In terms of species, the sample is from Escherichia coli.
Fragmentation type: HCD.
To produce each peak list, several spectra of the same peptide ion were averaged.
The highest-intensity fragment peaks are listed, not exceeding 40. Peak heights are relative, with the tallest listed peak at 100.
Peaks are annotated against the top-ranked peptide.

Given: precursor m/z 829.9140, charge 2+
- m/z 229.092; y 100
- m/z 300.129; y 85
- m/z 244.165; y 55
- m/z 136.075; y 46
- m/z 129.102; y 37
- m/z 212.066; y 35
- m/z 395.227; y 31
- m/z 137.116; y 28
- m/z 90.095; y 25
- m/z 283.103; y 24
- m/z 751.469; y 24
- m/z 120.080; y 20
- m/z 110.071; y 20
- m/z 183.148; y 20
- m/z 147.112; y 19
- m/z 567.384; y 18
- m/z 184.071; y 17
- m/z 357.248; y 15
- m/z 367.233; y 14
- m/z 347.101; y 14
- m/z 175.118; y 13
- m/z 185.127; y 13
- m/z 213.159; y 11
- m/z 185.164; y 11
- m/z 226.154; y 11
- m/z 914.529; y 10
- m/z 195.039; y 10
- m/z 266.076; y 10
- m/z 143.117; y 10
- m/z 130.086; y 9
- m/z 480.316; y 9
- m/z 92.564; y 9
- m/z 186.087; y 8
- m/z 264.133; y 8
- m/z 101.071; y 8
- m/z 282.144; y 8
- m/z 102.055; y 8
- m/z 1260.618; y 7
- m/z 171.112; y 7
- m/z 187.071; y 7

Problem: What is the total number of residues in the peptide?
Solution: It has 15 residues.

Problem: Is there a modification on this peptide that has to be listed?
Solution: No, none to report.

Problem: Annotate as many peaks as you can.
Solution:
147.112	y1 +K
244.165	y2 +P
357.248	y3 +L
567.384	y5 +PI
751.469	y7 +PS
914.529	y8 +Y
1260.618	y11 +CNE
229.092	b2 +NN
300.129	b3 +A
129.102	y1-H2O
130.086	y1-NH3
226.154	y2-H2O
367.233	y7-H2O²⁺
212.066	b2-NH3
283.103	b3-NH3
143.117	internal AV-CO
171.112	internal AV
186.087	internal NA
264.133	internal PSP-H2O
282.144	internal PSP
347.101	internal CNE
395.227	internal PSPI
102.055	imm(E)
136.075	imm(Y)

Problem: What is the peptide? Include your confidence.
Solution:
1. NNAVCNEYPSPILPK	99%

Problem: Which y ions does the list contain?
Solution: y1, y2, y3, y5, y7, y8 and y11.

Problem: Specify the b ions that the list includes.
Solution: b2 and b3.

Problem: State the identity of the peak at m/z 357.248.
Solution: At m/z 357.248 the ion is y3, which denotes the last 3 residues (LPK), charge 1+.